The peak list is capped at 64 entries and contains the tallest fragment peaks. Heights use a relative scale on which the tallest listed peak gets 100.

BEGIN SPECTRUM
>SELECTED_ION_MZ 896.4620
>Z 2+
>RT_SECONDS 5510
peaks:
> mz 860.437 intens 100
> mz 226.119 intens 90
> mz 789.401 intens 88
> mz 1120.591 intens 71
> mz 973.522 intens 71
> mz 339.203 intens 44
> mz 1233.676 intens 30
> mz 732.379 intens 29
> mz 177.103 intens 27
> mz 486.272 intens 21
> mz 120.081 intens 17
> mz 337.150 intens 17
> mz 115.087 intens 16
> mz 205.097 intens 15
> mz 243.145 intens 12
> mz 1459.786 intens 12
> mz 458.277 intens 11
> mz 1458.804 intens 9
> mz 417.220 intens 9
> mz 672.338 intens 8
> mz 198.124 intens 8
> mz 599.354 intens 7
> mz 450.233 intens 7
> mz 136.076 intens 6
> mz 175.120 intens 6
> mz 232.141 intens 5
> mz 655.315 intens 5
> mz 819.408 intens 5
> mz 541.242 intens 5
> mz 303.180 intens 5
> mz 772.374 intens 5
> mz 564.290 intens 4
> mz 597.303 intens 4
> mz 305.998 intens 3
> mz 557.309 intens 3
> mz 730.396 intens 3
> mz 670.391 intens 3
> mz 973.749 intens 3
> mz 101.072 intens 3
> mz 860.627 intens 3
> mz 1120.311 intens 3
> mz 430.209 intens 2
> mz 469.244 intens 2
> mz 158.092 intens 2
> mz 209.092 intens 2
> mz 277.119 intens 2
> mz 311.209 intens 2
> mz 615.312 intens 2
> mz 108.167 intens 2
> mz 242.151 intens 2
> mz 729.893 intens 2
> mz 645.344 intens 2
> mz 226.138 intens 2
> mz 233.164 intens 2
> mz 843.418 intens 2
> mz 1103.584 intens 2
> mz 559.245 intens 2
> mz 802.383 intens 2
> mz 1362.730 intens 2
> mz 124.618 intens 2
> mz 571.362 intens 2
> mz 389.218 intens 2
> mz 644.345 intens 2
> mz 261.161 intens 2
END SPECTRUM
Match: GFEPQLFIAGPAFNAGR, 0.99
Modifications: none; Molecular formula: C84H122N22O22; Calculated monoisotopic mass: 1790.9104 Da; Precursor mass error: -0.5 ppm; Bonds covered: 13 of 16; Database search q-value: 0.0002; Protein match: Glycine reductase complex component B gamma subunit (Selenocysteine) (grdB, Q185M3); Location: 78-94
Ions assigned:
101.072: immonium Q
120.081: immonium F
158.092: y1-NH3+
175.120: y1+
177.103: a2+
198.124: internal-PQ-CO
205.097: b2+
226.119: internal-PQ
232.141: y2+
233.164: internal-LF-CO
242.151: internal-QL
261.161: internal-LF
277.119: internal-FE
303.180: y3+
339.203: internal-PQL
389.218: internal-QLF
417.220: y4+
430.209: internal-PAFN
486.272: internal-PQLF
541.242: b5-H2O+
559.245: b5+
564.290: y5+
599.354: internal-PQLFI
644.345: a6+
655.315: b6-NH3+
670.391: internal-PQLFIA
672.338: b6+
729.893: y14++
730.396: y14++ isotope
732.379: y7+
772.374: y8-NH3+
789.401: y8+
802.383: b7-NH3+
819.408: b7+
843.418: y9-NH3+
860.437: y9+
973.522: y10+
1120.591: y11+
1233.676: y12+

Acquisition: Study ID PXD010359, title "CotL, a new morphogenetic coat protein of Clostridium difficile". Sample source (organism): Clostridioides difficile 630. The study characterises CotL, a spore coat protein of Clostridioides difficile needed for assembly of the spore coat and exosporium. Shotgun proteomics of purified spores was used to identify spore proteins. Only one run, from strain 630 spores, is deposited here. Conditions of this sample: strain: 630; material: spores; extract: total spore proteins, urea 8 M. The protein sample was treated with trypsin for digestion. Instrument used: Q Exactive HF. Fragmentation used: HCD.